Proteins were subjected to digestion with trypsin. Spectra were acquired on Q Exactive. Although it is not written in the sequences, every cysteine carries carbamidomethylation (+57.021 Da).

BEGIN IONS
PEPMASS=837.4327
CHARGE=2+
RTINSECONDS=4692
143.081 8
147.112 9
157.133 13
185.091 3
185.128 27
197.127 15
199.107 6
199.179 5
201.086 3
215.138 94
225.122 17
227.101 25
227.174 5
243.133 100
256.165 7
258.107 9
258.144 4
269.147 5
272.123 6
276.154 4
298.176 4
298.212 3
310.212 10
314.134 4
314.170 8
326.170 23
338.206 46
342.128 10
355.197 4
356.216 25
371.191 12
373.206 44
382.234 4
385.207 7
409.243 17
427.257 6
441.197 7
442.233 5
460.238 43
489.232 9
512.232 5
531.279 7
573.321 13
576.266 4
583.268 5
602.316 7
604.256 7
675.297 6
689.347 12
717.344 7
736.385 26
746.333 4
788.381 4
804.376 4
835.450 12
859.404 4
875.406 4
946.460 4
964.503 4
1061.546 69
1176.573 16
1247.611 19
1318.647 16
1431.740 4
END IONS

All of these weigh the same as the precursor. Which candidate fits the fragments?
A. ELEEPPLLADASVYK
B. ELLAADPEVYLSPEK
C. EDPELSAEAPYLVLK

Option B: ELLAADPEVYLSPEK. Matching the b and y ions to the spectrum gives 4 for A, 17 for B and 2 for C.

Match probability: 99%
What each peak is: b2 243.13, a2 215.14, y9 1061.55, b3-H2O 338.21, y3 373.21, y4 460.24, internal-LA 185.13, y6 736.39, internal-PE 227.10, b3 356.22, internal-PEV 326.17, y11 1247.61, b2-H2O 225.12, b4-H2O 409.24, y12 1318.65, y10 1176.57, y5 573.32, internal-LA-CO 157.13, internal-LAAD 371.19, y7 835.45, internal-PEVYLS 689.35, internal-DPE 342.13, y1 147.11, internal-PEVY 489.23, internal-AAD 258.11, internal-AA 143.08, y9^2+ 531.28, internal-PEVYL 602.32, internal-LAA 256.17, internal-DPEV 441.20, b4 427.26, internal-PE-CO 199.11, internal-LL 227.17, internal-LL-CO 199.18, y13 1431.74, internal-SPE 314.13, y3-H2O 355.20, internal-LSP 298.18, y2-H2O 258.14, y2 276.15, y8 964.50, internal-LLA 298.21, internal-SP 185.09